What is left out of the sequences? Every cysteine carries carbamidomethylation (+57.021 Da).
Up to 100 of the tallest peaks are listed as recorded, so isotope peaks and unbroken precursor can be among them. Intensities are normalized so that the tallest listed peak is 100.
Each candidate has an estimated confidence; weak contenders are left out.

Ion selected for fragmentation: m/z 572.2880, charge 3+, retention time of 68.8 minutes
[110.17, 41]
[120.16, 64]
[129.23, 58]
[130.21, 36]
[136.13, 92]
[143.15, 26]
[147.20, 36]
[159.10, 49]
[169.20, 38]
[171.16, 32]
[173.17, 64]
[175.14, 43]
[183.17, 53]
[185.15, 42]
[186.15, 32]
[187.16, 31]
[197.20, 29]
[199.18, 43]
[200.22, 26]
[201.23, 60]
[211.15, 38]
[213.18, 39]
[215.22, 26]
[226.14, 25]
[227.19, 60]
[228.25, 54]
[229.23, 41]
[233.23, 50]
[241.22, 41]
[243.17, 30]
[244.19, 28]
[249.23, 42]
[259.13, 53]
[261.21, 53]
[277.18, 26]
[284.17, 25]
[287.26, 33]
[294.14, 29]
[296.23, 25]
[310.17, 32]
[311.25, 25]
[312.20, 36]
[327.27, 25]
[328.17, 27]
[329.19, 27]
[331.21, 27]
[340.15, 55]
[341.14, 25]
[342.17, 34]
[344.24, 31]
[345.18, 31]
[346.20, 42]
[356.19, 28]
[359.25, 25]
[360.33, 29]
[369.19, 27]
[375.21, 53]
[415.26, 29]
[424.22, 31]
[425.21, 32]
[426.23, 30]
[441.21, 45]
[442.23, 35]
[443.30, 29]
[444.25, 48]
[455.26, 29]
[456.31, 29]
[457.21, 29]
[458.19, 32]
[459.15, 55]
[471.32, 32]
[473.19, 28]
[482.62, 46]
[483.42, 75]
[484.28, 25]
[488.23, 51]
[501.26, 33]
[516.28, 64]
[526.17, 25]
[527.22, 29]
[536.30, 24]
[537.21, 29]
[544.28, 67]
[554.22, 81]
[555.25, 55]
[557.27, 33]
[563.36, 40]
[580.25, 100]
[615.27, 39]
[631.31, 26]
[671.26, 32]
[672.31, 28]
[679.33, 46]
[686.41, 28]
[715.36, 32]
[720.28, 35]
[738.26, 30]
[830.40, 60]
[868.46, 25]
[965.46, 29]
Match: M(ox)INLYSLNAVTNAM(ox)K, 0.99
PTMs: oxidation on M1 and oxidation on M14
Monoisotopic mass: 1713.8430 Da
Precursor mass error: -0.5 ppm
Explained intensity: 16%
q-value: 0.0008
Source protein: Uncharacterized protein (SPN3US_0243, G5DEY6)
Organism: Salmonella phage
Residues the ladder does not order: M1-I2, Y5-S6, L7-N8, T11-A13
Peaks accounted for: y1 147.20, y2 294.14, y5 580.25, y6 679.33, b2 261.21, b3 375.21, b4 488.23, b6 738.26, b8 965.46, b8++ 483.42, b2-H2O 243.17, Imm-Y 136.13

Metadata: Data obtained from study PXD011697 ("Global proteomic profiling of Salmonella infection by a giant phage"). The sample comes from Salmonella phage SPN3US. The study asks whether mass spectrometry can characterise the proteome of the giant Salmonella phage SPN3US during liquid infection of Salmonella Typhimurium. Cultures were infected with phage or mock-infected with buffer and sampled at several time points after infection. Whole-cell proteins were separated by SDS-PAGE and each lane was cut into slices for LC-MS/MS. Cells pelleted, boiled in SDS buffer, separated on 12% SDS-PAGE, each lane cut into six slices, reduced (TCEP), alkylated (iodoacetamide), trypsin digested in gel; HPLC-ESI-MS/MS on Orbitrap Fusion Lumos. The sample: material: cells; medium: M9CA medium with glucose. Proteins were cut into peptides with trypsin. Instrument of acquisition: Orbitrap Fusion Lumos. Fragment masses are of low resolution, good to about 0.5 m/z.